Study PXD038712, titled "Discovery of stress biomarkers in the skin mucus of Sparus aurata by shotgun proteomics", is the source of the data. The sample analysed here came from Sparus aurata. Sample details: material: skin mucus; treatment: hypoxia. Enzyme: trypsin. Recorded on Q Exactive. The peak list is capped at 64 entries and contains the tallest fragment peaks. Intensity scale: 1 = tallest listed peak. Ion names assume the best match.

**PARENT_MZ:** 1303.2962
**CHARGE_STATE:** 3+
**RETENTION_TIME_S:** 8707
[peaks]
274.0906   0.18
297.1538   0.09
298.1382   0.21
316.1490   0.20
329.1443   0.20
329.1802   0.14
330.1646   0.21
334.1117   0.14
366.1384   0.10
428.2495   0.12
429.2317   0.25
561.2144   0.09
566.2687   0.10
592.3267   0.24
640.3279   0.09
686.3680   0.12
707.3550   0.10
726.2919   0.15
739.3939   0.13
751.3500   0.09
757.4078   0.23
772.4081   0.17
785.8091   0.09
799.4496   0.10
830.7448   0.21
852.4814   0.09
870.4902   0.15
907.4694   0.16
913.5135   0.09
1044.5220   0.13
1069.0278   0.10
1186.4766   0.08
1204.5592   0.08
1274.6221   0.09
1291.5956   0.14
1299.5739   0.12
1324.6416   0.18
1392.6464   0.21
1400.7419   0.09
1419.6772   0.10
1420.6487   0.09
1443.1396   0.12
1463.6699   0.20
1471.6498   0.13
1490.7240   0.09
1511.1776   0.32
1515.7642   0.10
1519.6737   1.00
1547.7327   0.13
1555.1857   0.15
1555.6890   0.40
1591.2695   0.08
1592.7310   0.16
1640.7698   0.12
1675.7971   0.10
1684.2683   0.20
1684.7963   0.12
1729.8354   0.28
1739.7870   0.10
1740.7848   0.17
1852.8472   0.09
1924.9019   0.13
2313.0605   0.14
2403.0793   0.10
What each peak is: [(592.3267, "y6"), (707.3550, "y7 +D"), (907.4694, "y9 +SL"), (1044.5220, "y10 +H"), (1204.5592, "y11 +C[Carbamidomethyl]"), (1291.5956, "y12 +S"), (1392.6464, "y13 +T"), (1463.6699, "y14 +A"), (1592.7310, "y15 +E"), (1739.7870, "y16 +F"), (1852.8472, "y17 +L"), (2313.0605, "y21"), (1519.6737, "y28++"), (1555.1857, "y29++ +A"), (316.1490, "b3 +VSE"), (429.2317, "b4 +L"), (686.3680, "b7 +ISG"), (799.4496, "b8 +L"), (870.4902, "b9 +A"), (1511.1776, "y28-NH3++"), (298.1382, "b3-H2O"), (852.4814, "b9-H2O"), (1490.7240, "b15-H2O"), (329.1802, "internal SGLA"), (330.1646, "internal SEL"), (1555.6890, "y29++ 13C"), (1740.7848, "y16 13C")]
Candidates, best first:
- VSELISGLAPGPEEESPYEALFEATSC[Carbamidomethyl]HSLDSLTSGK | strong
Mods: carbamidomethylation on C27; Error: +7.9 ppm; Explained intensity: 53%; Backbone bonds with an ion: 17 of 36; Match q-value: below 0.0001